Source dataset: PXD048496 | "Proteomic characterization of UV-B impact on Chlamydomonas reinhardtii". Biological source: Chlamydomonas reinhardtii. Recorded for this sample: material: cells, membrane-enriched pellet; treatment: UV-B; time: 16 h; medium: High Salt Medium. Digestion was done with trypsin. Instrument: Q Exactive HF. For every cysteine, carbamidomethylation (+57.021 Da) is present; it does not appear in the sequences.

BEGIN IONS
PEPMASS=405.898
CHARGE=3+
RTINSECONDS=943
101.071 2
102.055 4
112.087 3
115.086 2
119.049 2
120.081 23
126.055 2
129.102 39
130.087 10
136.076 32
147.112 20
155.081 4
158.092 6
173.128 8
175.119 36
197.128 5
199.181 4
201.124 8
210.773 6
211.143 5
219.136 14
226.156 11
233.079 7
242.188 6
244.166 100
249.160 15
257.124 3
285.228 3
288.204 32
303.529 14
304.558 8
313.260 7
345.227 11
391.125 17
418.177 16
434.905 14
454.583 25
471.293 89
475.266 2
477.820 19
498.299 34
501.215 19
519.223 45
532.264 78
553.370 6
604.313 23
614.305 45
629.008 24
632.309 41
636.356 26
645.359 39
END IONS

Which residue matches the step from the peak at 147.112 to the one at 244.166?
The spacing of 97.054 matches proline (P), whose residue mass is 97.053.

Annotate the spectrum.
147.11 -> y(1) +K | 244.17 -> y(2) +P | 471.29 -> y(5) +GAV | 418.18 -> b(3) +KCE | 519.22 -> b(4) +T | 632.31 -> b(5) +I | 129.10 -> y(1)-H2O | 130.09 -> y(1)-NH3 | 226.16 -> y(2)-H2O | 501.22 -> b(4)-H2O | 604.31 -> a(5) | 102.06 -> E immonium

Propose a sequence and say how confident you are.
KCETIIGAVPK
Reliability: very strong, 99%

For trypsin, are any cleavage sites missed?
1 found, after K1.